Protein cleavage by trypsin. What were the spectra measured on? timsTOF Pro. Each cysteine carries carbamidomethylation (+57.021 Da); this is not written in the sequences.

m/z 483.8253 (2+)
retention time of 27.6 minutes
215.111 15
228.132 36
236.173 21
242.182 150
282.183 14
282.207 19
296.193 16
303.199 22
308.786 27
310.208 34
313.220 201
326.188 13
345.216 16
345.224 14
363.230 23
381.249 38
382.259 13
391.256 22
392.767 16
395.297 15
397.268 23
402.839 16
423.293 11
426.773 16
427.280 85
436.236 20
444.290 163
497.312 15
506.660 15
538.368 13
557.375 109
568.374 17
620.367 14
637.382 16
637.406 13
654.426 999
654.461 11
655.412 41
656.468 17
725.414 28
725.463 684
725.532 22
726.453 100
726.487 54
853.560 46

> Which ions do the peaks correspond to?
| m/z | ion |
|---|---|
| 215.111 | y2-NH3+ |
| 242.182 | b2+ |
| 296.193 | b3-NH3+ |
| 303.199 | b6-NH3++ |
| 310.208 | int. PIV |
| 313.220 | b3+ |
| 345.224 | y3+ |
| 363.230 | y7++ |
| 381.249 | int. APIV |
| 423.293 | int. PIVI |
| 427.280 | y8++ |
| 444.290 | y4+ |
| 557.375 | y5+ |
| 637.406 | y6-NH3+ |
| 654.426 | y6+ |
| 725.463 | y7+ |
| 853.560 | y8+ |

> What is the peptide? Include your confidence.
  LKAPIVIGR - 99%

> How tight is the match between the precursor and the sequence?
The expected m/z is 483.8266, making the error -2.6 ppm.